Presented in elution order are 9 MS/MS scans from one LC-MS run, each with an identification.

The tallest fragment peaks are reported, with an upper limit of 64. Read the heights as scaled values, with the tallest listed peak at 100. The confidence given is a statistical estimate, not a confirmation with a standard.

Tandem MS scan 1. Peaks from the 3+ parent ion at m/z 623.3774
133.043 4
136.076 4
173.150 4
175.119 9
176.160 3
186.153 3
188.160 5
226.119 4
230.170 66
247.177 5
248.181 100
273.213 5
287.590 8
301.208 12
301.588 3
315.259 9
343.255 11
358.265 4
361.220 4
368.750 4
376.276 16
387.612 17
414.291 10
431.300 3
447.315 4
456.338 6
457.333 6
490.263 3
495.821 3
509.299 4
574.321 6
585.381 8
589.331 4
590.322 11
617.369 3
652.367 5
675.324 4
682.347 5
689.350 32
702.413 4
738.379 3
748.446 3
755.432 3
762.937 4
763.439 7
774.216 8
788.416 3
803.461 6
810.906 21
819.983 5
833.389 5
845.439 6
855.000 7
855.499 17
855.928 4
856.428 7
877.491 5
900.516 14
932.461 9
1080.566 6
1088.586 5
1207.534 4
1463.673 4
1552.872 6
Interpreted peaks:
376.276: y1 +K[TMT6plex]
431.300: y3^2 +QK[TMT6plex]
495.821: y4^2 +E
762.937: y8^2
343.255: b1 +[TMT6plex]-I
456.338: b2 +L
585.381: b3 +E
748.446: b4 +Y
877.491: b5 +E
358.265: y1-H2O
315.259: a1
617.369: precursor-NH3^3
136.076: imm(Y)
230.170: whole tag
763.439: y8^2 isotope
Interpretation: [TMT6plex]-ILEYEEQK[TMT6plex]K[TMT6plex] with an M+1 precursor, probability 90%

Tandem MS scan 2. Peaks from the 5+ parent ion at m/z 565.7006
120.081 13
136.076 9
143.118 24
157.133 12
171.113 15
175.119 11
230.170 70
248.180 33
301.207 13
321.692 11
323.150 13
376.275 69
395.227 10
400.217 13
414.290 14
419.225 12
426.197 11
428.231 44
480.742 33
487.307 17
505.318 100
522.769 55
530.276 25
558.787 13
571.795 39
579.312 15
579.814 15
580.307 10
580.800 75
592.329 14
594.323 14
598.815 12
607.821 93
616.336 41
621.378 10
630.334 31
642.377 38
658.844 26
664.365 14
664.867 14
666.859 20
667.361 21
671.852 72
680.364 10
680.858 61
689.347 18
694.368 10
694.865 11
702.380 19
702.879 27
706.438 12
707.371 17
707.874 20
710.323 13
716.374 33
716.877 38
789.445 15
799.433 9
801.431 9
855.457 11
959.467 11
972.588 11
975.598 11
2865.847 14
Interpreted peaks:
376.275: y1 +K[TMT6plex]
505.318: y2 +E
642.377: y3 +H
321.692: y3^2
789.445: y4 +F
395.227: y4^2
301.207: b1 +[TMT6plex]-A
414.290: b2 +L
689.347: b4 +C[Carbamidomethyl]D
480.742: b6^2 +RD
530.276: b7^2 +V
580.800: b8^2 +T
630.334: b9^2 +V
680.858: b10^2 +T
716.374: b11^2 +A
801.431: b13^2 +IG
487.307: y2-H2O
571.795: b8-H2O^2
671.852: b10-H2O^2
707.371: b11-H2O^2
143.118: int. IG-CO
171.113: int. IG
120.081: imm(F)
230.170: whole tag
707.874: b11-H2O^2 isotope
716.877: b11^2 isotope
Interpretation: [TMT6plex]-ALC[Carbamidomethyl]DRDVTVTAIGIGDM[Oxidation]FHEK[TMT6plex] with an M+2 precursor, probability 99%

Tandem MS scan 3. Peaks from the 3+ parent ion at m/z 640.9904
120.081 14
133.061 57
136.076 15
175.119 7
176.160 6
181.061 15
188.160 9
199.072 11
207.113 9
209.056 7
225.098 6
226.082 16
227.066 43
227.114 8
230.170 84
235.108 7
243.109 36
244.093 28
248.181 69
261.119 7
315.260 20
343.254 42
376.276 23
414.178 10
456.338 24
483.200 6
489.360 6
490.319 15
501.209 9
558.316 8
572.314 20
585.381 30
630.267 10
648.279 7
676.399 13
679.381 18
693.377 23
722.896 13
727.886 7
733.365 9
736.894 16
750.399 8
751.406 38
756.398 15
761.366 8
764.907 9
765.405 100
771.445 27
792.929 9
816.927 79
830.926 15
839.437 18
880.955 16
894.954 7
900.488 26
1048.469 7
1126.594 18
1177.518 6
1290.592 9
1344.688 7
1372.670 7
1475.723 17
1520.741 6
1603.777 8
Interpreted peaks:
133.061: y1 +N
261.119: y2 +Q
343.254: b1 +[TMT6plex]-L
456.338: b2 +L
585.381: b3 +E
771.445: b5 +GE
900.488: b6 +E
572.314: b8^2 +SR
693.377: b10^2 +LE
736.894: b11^2 +S
765.405: b12^2 +G
830.926: b13^2 +M
894.954: b14^2 +Q
243.109: y2-H2O
244.093: y2-NH3
1126.594: b8-NH3
727.886: b11-H2O^2
756.398: b12-H2O^2
315.260: a1
230.170: whole tag
Interpretation: [TMT6plex]-LLEGEESRLESGMQN, probability 99%

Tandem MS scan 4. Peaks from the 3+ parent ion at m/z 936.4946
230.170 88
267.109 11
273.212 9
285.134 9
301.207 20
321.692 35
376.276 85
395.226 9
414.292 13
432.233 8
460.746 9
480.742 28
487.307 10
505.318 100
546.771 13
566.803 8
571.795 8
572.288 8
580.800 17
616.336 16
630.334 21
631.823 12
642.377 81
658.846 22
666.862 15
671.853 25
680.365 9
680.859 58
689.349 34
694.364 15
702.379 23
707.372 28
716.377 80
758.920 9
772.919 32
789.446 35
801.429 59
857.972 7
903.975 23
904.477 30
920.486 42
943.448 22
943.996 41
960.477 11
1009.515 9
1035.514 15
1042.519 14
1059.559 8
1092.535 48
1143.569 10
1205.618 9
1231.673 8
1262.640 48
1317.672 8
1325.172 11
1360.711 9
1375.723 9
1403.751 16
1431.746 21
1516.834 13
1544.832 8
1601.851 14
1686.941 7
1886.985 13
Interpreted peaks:
376.276: y1 +K[TMT6plex]
505.318: y2 +E
642.377: y3 +H
321.692: y3^2
789.446: y4 +F
395.226: y4^2
920.486: y5 +M
460.746: y5^2
1035.514: y6 +D
1092.535: y7 +G
546.771: y7^2
1205.618: y8 +I
1262.640: y9 +G
631.823: y9^2
1375.723: y10 +I
301.207: b1 +[TMT6plex]-A
414.292: b2 +L
689.349: b4 +C[Carbamidomethyl]D
960.477: b6 +RD
480.742: b6^2
580.800: b8^2 +VT
630.334: b9^2 +V
1360.711: b10 +T
680.859: b10^2
1431.746: b11 +A
716.377: b11^2
1544.832: b12 +I
772.919: b12^2
1601.851: b13 +G
801.429: b13^2
857.972: b14^2 +I
1886.985: b16 +GD
943.996: b16^2
1009.515: b17^2 +M
487.307: y2-H2O
943.448: b6-NH3
1042.519: b7-NH3
1143.569: b8-NH3
571.795: b8-H2O^2
572.288: b8-NH3^2
671.853: b10-H2O^2
707.372: b11-H2O^2
273.212: a1
1403.751: a11
1516.834: a12
267.109: int. HE
285.134: int. FH
230.170: whole tag
Interpretation: [TMT6plex]-ALC[Carbamidomethyl]DRDVTVTAIGIGDMFHEK[TMT6plex] with an M+1 precursor, probability 99%

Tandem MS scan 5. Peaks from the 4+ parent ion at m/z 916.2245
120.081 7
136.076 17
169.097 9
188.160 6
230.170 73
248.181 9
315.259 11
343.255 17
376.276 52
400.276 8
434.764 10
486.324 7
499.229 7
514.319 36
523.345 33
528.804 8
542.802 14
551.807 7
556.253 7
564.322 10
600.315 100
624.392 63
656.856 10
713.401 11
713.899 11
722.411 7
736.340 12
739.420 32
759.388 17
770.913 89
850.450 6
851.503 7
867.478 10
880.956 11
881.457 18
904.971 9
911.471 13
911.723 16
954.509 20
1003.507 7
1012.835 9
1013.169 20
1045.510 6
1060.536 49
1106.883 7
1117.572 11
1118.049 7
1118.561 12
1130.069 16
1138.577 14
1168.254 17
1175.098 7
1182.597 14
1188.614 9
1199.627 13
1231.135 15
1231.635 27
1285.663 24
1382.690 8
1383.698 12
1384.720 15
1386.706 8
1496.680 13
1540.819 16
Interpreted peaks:
376.276: y1 +K[TMT6plex]
523.345: y2 +F
624.392: y3 +T
739.420: y4 +D
867.478: y5 +Q
954.509: y6 +S
1117.572: y7 +Y
1188.614: y8 +A
1285.663: y9 +P
1384.720: y10 +V
1060.536: y16^2
1118.049: y17^2 +D
1231.135: y19^2 +LL
343.255: b1 +[TMT6plex]-L
400.276: b2 +G
514.319: b3 +N
434.764: b6^2 +PTR
542.802: b8^2 +SE
1199.627: b9 +D
600.315: b9^2
656.856: b10^2 +L
713.401: b11^2 +L
1540.819: b12 +D
770.913: b12^2
880.956: b14^2 +YG
1138.577: b18^2
759.388: b18^3
1012.835: b25^3
850.450: y5-NH3
1182.597: b9-NH3
1130.069: b18-NH3^2
315.259: a1
486.324: a3
911.471: precursor-NH3^4
169.097: int. PA
120.081: imm(F)
136.076: imm(Y)
230.170: whole tag
713.899: b11^2 isotope
881.457: b14^2 isotope
911.723: precursor-NH3^4 isotope
1013.169: b25^3 isotope
1231.635: y19^2 isotope
Interpretation: [TMT6plex]-LGNPTRSEDLLDYGPFRDVPAYSQDTFK[TMT6plex] with an M+2 precursor, probability 99%

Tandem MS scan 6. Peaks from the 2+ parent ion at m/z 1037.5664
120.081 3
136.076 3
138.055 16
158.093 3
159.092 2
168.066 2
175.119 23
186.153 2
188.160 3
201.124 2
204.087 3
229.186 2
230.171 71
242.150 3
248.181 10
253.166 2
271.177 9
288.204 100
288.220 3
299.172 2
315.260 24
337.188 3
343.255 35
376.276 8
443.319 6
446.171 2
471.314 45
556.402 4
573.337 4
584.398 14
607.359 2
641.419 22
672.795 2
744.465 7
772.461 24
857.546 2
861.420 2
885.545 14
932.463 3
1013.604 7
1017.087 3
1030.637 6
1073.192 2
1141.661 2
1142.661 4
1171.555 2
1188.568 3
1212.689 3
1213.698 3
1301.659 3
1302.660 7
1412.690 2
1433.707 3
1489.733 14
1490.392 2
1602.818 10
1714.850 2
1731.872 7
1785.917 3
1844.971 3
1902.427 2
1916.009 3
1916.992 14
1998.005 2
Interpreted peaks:
175.119: y1 +R
288.204: y2 +L
573.337: y5 +GLD
861.420: y7 +QC[Carbamidomethyl]
932.463: y8 +A
1301.659: y11 +LQQ
1489.733: y13 +GM
1602.818: y14 +L
343.255: b1 +[TMT6plex]-L
471.314: b2 +Q
584.398: b3 +L
641.419: b4 +G
772.461: b5 +M
885.545: b6 +L
1013.604: b7 +Q
1141.661: b8 +Q
1212.689: b9 +A
1785.917: b14
158.093: y1-NH3
271.177: y2-NH3
1171.555: y10-NH3
315.260: a1
443.319: a2
556.402: a3
744.465: a5
857.546: a6
242.150: int. QL
299.172: int. QLG
446.171: int. C[Carbamidomethyl]GLD
230.171: whole tag
1142.661: b8 isotope
1213.698: b9 isotope
1302.660: y11 isotope
Interpretation: [TMT6plex]-LQLGMLQQAQC[Carbamidomethyl]GLDLR with an M+1 precursor, probability 99%

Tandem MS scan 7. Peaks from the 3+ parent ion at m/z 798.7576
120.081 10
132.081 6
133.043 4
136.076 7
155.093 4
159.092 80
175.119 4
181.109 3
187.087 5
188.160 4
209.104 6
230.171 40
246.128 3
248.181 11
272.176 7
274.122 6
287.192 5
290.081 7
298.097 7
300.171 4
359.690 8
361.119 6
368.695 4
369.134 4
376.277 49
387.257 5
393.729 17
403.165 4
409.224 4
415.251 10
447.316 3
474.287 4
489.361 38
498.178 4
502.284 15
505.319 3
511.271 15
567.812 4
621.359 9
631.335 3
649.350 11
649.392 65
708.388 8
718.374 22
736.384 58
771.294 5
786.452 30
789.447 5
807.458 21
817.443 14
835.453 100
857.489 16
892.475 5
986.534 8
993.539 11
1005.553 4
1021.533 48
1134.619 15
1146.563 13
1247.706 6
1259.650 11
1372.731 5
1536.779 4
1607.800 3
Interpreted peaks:
376.277: y1 +K[TMT6plex]
489.361: y2 +L
649.392: y3 +C[Carbamidomethyl]
786.452: y4 +H
393.729: y4^2
857.489: y5 +A
986.534: y6 +E
1146.563: y7 +C[Carbamidomethyl]
1259.650: y8 +L
1372.731: y9 +I
287.192: b1 +[TMT6plex]-G
415.251: b2 +Q
502.284: b3 +S
649.350: b4 +F
736.384: b5 +S
835.453: b6 +V
1021.533: b7 +W
1134.619: b8 +I
1247.706: b9 +L
1536.779: b11 +C[Carbamidomethyl]E
1607.800: b12 +A
631.335: b4-H2O
718.374: b5-H2O
817.443: b6-H2O
387.257: a2
474.287: a3
621.359: a4
708.388: a5
807.458: a6
993.539: a7
181.109: int. AH-CO
209.104: int. AH
246.128: int. LC[Carbamidomethyl]-CO
272.176: int. WI-CO
274.122: int. LC[Carbamidomethyl]
290.081: int. C[Carbamidomethyl]E
298.097: int. HC[Carbamidomethyl]
300.171: int. WI
361.119: int. C[Carbamidomethyl]EA
369.134: int. AHC[Carbamidomethyl]
403.165: int. LC[Carbamidomethyl]E
498.178: int. C[Carbamidomethyl]EAH
120.081: imm(F)
133.043: imm(C(cam))
159.092: imm(W)
230.171: whole tag
Interpretation: [TMT6plex]-GQSFSVWILC[Carbamidomethyl]EAHC[Carbamidomethyl]LK[TMT6plex] with an M+1 precursor, probability 99%

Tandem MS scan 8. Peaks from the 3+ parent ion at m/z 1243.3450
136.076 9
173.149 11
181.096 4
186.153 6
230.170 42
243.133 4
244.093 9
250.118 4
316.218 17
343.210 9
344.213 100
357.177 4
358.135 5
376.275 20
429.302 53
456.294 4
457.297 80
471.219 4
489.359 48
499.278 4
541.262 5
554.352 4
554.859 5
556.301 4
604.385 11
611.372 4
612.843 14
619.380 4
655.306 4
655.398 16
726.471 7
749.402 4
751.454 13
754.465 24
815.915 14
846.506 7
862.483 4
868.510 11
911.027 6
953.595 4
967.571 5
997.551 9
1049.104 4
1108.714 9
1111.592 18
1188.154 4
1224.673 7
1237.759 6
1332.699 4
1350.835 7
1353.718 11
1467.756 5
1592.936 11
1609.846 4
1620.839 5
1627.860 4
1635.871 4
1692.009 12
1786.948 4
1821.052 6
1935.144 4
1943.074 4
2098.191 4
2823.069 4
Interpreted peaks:
376.275: y1 +K[TMT6plex]
489.359: y2 +I
604.385: y3 +D
751.454: y4 +F
1108.714: y5 +K[TMT6plex]
554.859: y5^2
1237.759: y6 +E
619.380: y6^2
1350.835: y7 +L
1592.936: y9 +NQ
1692.009: y10 +V
846.506: y10^2
1821.052: y11 +E
911.027: y11^2
967.571: y12^2 +L
1049.104: y13^2 +Y
1635.871: y23^2
344.213: b1 +[TMT6plex]-N
457.297: b2 +I
554.352: b3 +P
655.398: b4 +T
754.465: b5 +V
868.510: b6 +N
997.551: b7 +E
1111.592: b8 +N
1224.673: b9 +L
1353.718: b10 +E
1467.756: b11 +N
316.218: a1
429.302: a2
726.471: a5
243.133: int. LE
244.093: int. NE
357.177: int. ENL
358.135: int. NEN
471.219: int. NENL
541.262: int. PTVNE
655.306: int. PTVNEN
749.402: int. EK[TMT6plex]FD
136.076: imm(Y)
230.170: whole tag
Interpretation: [TMT6plex]-NIPTVNENLENYYLEVNQLEK[TMT6plex]FDIK[TMT6plex] with an M+1 precursor, probability 99%

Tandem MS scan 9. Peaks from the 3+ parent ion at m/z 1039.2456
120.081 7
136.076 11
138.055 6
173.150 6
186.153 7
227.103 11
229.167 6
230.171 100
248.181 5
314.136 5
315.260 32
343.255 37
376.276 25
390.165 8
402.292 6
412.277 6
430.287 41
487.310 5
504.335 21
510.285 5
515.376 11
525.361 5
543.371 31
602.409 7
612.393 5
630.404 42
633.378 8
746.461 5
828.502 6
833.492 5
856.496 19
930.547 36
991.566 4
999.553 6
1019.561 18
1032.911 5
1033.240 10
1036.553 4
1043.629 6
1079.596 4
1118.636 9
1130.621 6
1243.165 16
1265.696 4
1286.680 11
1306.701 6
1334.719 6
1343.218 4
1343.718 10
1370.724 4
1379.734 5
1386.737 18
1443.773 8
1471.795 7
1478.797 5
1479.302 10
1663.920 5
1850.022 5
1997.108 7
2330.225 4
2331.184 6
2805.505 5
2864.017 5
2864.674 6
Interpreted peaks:
376.276: y1 +K[TMT6plex]
504.335: y2 +Q
633.378: y3 +E
746.461: y4 +L
833.492: y5 +S
930.547: y6 +P
1043.629: y7 +L
1663.920: y12
1850.022: y14 +SV
1997.108: y15 +F
1243.165: y19^2
1286.680: y20^2 +S
1343.218: y21^2 +L
1386.737: y22^2 +S
343.255: b1 +[TMT6plex]-I
430.287: b2 +S
543.371: b3 +L
630.404: b4 +S
856.496: b6 +PE
1019.561: b7 +Y
1118.636: b8 +V
1265.696: b9 +F
1036.553: b16^2
487.310: y2-NH3
412.277: b2-H2O
525.361: b3-H2O
612.393: b4-H2O
1334.719: b10-H2O
315.260: a1
402.292: a2
515.376: a3
602.409: a4
828.502: a6
991.566: a7
1032.911: precursor-H2O^3
1033.240: precursor-NH3^3
227.103: int. PE
314.136: int. SPE
390.165: int. PEY
120.081: imm(F)
136.076: imm(Y)
230.171: whole tag
1343.718: y21^2 isotope
Interpretation: [TMT6plex]-ISLSPEYVFSVSTFRELPSLEQK[TMT6plex] with an M+1 precursor, probability 99%

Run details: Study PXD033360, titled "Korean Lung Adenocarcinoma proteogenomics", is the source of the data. The specimen is from Homo sapiens. Sample conditions: material: lung tissue; clinical group: never-smoker lung adenocarcinoma without EGFR or ALK alteration; extract: tryptic peptides, high-pH reversed-phase fraction, global proteome; fraction: 19. The proteins underwent trypsin digestion. Instrument and fragmentation method: Q Exactive, HCD.